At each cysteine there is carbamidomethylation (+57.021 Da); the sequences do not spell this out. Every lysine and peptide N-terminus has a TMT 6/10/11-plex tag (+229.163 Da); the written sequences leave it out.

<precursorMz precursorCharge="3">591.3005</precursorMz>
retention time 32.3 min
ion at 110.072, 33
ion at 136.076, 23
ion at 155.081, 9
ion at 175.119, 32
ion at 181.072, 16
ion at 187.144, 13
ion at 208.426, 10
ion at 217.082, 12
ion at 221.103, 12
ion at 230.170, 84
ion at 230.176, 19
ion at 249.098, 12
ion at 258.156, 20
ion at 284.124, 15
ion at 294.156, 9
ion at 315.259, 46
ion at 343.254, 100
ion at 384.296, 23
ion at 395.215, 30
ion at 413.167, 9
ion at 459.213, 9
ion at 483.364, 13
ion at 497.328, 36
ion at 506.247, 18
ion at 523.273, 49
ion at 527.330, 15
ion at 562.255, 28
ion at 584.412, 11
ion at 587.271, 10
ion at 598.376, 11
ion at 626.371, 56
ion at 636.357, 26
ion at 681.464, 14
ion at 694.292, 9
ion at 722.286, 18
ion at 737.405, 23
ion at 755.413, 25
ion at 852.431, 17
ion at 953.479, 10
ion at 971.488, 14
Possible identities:
1) IPGEETDTIQHM[+15.9949]R (prob. 0.99)
Modified residues: oxidation on M12
Formula: C71[13C]4H123N20[15N]O26S
Monoisotopic mass: 1770.8773 Da
Precursor error: +1.3 ppm
Intensity explained: 72%
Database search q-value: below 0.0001
Protein match: Carnitine O-palmitoyltransferase 1, liver isoform (CPT1A, P50416)
Precursor neutral mass: 1770.880 Da
Residues the ladder does not order: P2-G3, T6-D7, T8-I9, H11-M12
Labelled peaks: 110.072 immonium H, 155.081 int(PG), 175.119 y1, 217.082 int(TD), 230.170 tag ion, 258.156 y2-CH4SO, 284.124 int(PGE), 315.259 a1, 343.254 b1, 395.215 y3-CH4SO, 413.167 int(PGEE), 459.213 y3, 497.328 b3, 523.273 y4-CH4SO, 587.271 y4, 598.376 a4, 626.371 b4, 636.357 y5-CH4SO, 737.405 b5-H2O, 755.413 b5, 852.431 y7-CH4SO, 953.479 b7-H2O, 971.488 b7

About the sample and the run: In terms of species, the sample is from Homo sapiens. Conditions of this sample: run type: fraction series; material: cells; fraction: 2. Proteolysis: trypsin. Spectra were recorded on Q Exactive HF using HCD fragmentation.